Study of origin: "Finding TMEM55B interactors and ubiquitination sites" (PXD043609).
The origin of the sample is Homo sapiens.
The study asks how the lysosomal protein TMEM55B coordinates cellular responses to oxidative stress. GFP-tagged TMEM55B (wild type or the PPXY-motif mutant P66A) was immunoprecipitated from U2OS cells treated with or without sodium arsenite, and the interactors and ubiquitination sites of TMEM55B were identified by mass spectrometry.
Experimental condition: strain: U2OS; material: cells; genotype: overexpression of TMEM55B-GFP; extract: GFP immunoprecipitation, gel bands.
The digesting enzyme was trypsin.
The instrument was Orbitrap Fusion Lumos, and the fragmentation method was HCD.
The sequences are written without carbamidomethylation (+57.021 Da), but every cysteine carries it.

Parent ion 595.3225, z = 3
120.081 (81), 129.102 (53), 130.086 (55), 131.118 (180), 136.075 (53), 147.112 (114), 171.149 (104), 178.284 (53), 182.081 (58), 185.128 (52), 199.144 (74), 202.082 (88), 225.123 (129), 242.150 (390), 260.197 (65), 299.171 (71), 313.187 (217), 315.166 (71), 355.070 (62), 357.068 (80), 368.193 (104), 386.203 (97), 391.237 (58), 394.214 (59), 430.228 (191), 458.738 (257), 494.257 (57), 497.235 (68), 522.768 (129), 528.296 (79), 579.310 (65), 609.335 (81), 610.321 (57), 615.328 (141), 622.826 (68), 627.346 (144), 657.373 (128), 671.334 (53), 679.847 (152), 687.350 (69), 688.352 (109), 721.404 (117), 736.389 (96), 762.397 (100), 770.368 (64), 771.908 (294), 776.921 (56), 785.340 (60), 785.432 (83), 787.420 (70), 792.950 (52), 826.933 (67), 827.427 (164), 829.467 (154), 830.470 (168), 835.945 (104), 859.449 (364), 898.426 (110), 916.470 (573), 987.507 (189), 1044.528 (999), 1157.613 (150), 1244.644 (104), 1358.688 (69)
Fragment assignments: 147.112 (y1), 260.197 (y2), 391.237 (y3), 528.296 (y4), 615.328 (y5), 762.397 (y6), 859.449 (y7), 430.228 (y7++), 916.470 (y8), 458.738 (y8++), 987.507 (y9), 494.257 (y9++), 1044.528 (y10), 522.768 (y10++), 1157.613 (y11), 579.310 (y11++), 1244.644 (y12), 622.826 (y12++), 1358.688 (y13), 679.847 (y13++), 736.389 (y14++), 771.908 (y15++), 835.945 (y16++), 242.150 (b2), 313.187 (b3), 627.346 (b6), 129.102 (y1-H2O), 130.086 (y1-NH3), 671.334 (y13-NH3++), 826.933 (y16-H2O++), 827.427 (y16-NH3++), 225.123 (b2-NH3), 609.335 (b6-H2O), 610.321 (b6-NH3), 688.352 (b14-H2O++), 185.128 (int. AL), 202.082 (int. NS), 299.171 (int. ALN), 315.166 (int. LNS), 386.203 (int. ALNS), 120.081 (immonium F)
Proposed peptide: IQALNSLGAGPFSHMIK
P(correct): 99%
PTMs: none
Formula: C80H130N22O22S
Error: +0.3 ppm
Explained intensity: 76%
Backbone bonds with an ion: 16 of 16
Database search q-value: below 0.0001
Protein match: Fibronectin type-III domain-containing protein 3A (FNDC3A, Q9Y2H6)
Position in protein: 928-944
Species: Homo sapiens
Neutral mass: 1782.946 Da
Order not fixed by the main ion series: none